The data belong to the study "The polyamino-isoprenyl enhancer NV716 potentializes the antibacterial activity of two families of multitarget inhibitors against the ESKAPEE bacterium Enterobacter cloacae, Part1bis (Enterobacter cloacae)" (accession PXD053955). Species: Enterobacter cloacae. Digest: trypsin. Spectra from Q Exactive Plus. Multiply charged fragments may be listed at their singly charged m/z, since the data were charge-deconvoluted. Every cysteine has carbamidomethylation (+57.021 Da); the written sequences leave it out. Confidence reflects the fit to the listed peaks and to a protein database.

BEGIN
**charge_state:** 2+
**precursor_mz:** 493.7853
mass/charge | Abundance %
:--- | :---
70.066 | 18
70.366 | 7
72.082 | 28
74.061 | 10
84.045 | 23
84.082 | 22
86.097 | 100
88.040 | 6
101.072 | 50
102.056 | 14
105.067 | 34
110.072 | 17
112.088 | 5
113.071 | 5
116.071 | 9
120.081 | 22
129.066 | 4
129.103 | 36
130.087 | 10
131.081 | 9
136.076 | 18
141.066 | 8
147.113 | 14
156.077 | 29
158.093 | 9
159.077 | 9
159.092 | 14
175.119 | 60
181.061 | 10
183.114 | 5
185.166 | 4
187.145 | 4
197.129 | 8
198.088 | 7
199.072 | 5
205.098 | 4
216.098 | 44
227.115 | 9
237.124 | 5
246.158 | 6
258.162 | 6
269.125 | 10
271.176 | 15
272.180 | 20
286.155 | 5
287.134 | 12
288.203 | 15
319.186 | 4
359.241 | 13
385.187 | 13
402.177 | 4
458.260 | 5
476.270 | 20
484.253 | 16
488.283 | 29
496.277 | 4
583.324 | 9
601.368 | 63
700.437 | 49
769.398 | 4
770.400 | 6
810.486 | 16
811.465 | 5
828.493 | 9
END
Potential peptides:
1) ASQVLEIAR (confidence 99%)
Precursor error: +0.4 ppm; Protein match: Glucans biosynthesis glucosyltransferase H (mdoH, A0ABD0BKG4); Location: 780-788; Organism: Enterobacter cloacae; Precursor neutral mass: 985.556 Da; Order taken from the database: A1-S2
Ion assignments:
72.08 → immonium V
84.05 → immonium E-H2O
86.10 → immonium L/I
101.07 → immonium Q
102.06 → immonium E
112.09 → immonium R-NH3
131.08 → a2
141.07 → b2-H2O
158.09 → y1-NH3
159.08 → b2
175.12 → y1
198.09 → internal SQ-H2O
216.10 → internal SQ
246.16 → y2
269.13 → b3-H2O
287.13 → b3
359.24 → y3
488.28 → y4
601.37 → y5
700.44 → y6
810.49 → y7-H2O
811.47 → y7-NH3
828.49 → y7